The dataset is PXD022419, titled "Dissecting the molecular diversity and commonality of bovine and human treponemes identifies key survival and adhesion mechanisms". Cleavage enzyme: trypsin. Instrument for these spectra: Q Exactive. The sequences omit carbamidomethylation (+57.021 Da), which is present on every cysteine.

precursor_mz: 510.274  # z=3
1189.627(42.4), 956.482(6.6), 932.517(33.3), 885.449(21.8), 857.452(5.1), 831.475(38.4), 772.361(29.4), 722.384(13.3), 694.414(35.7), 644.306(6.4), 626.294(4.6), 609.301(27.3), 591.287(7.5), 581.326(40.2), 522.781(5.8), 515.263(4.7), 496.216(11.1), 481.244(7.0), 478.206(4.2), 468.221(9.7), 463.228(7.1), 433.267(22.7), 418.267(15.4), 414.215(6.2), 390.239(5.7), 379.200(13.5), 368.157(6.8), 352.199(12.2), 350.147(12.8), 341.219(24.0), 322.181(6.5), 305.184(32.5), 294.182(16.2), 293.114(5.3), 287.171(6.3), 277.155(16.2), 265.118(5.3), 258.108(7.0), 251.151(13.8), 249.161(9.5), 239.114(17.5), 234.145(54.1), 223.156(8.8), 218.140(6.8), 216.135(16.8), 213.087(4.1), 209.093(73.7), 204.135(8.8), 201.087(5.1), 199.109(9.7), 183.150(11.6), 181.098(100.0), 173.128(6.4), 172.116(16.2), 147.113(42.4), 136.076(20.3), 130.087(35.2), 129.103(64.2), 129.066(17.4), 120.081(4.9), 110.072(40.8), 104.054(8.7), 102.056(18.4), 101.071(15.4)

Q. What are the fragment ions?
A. 101.071 (int(GA-CO)); 102.056 (a1); 110.072 (imm H); 129.066 (int(GA)); 129.103 (y1-H2O); 130.087 (y1-NH3); 136.076 (imm Y); 147.113 (y1); 199.109 (a2); 201.087 (int(AE)); 209.093 (b2-H2O); 216.135 (y2-H2O); 223.156 (int(HL-CO)); 234.145 (y2); 239.114 (int(TH)); 249.161 (int(LY-CO)); 251.151 (int(HL)); 258.108 (int(GAE)); 277.155 (int(LY)); 287.171 (y3-H2O); 305.184 (y3); 322.181 (b3-H2O); 350.147 (int(ETH-H2O)); 352.199 (int(THL)); 368.157 (int(ETH)); 379.200 (b4-H2O); 390.239 (int(LYL)); 414.215 (int(HLY)); 418.267 (y4); 481.244 (int(ETHL)); 515.263 (int(THLY)); 581.326 (y5); 694.414 (y6); 831.475 (y7); 932.517 (y8); 1189.627 (y11)

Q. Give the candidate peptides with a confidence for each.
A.
1. EPLGAETHLYLASK (prob. 99%)

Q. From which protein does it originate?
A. Putative sugar transporter subunit: ATP-binding component of ABC superfamily transporter (ycjV, A0A0B7H0P6, Treponema phagedenis), residues 310 to 323; it is shared, with other genes numbering 1.

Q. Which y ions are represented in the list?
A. y1, y2, y3, y4, y5, y6, y7, y8 and y11.